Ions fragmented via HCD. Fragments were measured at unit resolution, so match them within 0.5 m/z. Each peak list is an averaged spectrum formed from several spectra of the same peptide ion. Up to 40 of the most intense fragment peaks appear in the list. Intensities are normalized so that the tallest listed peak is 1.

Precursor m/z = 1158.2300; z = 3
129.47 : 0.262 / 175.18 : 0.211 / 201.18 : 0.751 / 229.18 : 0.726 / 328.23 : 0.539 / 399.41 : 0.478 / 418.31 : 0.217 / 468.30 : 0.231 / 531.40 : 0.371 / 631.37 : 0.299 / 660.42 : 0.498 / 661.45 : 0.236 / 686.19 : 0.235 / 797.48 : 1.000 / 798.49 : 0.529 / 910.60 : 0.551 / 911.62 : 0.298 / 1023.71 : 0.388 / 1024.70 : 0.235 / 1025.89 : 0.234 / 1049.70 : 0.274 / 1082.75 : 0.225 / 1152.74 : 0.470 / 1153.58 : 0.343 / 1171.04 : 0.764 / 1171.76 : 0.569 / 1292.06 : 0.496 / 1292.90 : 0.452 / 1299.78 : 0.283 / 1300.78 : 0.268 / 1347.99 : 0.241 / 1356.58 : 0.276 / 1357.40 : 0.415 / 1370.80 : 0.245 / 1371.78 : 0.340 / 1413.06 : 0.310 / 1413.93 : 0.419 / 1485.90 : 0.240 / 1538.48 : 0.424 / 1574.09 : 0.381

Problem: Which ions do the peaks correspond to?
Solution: y1 +R 175.18, y3 +NE 418.31, y4 +I 531.40, y5 +E 660.42, y6 +H 797.48, y7 +L 910.60, y8 +L 1023.71, y9 +E 1152.74, y10 +F 1299.78, y11 +A 1370.80, y11²⁺ 686.19, y12 +D 1485.90, y20²⁺ 1171.04, y23²⁺ +GGK 1292.06, y24²⁺ +E 1356.58, y25²⁺ +L 1413.06, b2 +DI 229.18, b3 +V 328.23, b5-H2O 468.30, b6-H2O 631.37, a2 201.18, b4 or y6²⁺ 399.41, y5 M+1 661.45, y6 M+1 798.49, y7 M+1 911.62, y8 M+1 1024.70, y9 M+1 1153.58, y10 M+1 1300.78

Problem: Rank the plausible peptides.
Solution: DIVASYLEGGKPVDEEGVEDAFELLHEINER
How sure: 99%
Alternative assignments: n/a